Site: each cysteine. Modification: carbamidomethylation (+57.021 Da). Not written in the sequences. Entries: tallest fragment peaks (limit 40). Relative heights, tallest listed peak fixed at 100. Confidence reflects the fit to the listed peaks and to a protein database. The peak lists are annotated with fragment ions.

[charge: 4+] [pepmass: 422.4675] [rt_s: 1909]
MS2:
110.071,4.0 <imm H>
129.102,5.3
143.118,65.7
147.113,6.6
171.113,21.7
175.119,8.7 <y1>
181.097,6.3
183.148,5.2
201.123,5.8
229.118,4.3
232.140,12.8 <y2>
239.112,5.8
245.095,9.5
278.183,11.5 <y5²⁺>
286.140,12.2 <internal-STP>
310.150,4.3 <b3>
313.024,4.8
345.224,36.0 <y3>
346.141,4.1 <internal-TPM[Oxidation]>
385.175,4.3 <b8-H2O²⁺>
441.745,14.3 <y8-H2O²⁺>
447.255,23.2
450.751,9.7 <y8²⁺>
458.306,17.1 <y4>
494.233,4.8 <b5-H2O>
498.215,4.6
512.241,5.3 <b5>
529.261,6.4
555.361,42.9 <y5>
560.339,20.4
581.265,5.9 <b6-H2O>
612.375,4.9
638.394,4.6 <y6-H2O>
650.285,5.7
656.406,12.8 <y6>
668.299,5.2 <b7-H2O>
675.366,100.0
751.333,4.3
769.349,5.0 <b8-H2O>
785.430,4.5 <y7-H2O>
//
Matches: {"ATHTTSSTPM[Oxidation]TPLLGR": "confident"}
Modified residues: oxidation on M10 | Formula: C70H119N21O25S | Precursor mass error: +0.1 ppm | Explained intensity: 43% | Bond coverage: 9 of 15 | Source protein: Voltage-dependent L-type calcium channel subunit beta-4 (CACNB4, O00305) | Precursor neutral mass: 1685.841 Da | Order taken from the database: A1-H3, S6-T8, P9-M10

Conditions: Sample from Homo sapiens. Digestion protease: trypsin. These are HCD spectra.